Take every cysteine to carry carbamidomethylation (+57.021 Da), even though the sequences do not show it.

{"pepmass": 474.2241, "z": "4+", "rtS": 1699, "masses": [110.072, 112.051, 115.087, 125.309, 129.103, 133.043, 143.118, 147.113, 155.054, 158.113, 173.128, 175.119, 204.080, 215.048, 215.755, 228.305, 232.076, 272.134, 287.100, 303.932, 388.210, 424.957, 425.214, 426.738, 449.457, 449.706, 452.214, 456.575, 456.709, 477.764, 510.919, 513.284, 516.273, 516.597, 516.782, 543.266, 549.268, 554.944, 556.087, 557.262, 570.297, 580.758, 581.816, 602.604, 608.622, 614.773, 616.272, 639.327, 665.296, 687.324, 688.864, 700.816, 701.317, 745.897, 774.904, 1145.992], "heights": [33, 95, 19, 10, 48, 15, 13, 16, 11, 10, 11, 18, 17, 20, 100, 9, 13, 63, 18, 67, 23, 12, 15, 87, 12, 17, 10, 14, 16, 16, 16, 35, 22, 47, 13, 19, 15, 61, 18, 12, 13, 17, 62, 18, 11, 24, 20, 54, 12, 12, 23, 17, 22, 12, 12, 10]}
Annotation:
175.119	y1 +R
477.764	y8++
513.284	y9++ +A
581.816	y10++ +H
388.210	y10+++
639.327	y11++ +D
688.864	y12++ +V
745.897	y13++ +N
516.597	y14+++ +G
554.944	y15+++ +D
232.076	b2 +AC
204.080	a2
287.100	internal DGN
110.072	Imm-H
133.043	Imm-C(cam)
Best candidate: ACDGNVDHAATHISNRR (near certain)
Chemical formula: C74H120N30O27S; Precursor mass error: +0.7 ppm; Bond coverage: 9 of 16; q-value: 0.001; From protein: NEDD8 ultimate buster 1 (Nub1, P54729); Protein's organism: Mus musculus; Neutral mass: 1892.867 Da; Order taken from the database: A1-C2, A10-R16

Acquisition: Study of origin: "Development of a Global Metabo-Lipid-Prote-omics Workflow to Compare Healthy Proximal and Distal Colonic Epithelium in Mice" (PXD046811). Organism of origin: Mus musculus. Sample conditions: genotype: wild type; health: healthy. Peptides were generated by digestion with trypsin. The spectra come from Q Exactive HF-X, and fragmentation was by HCD.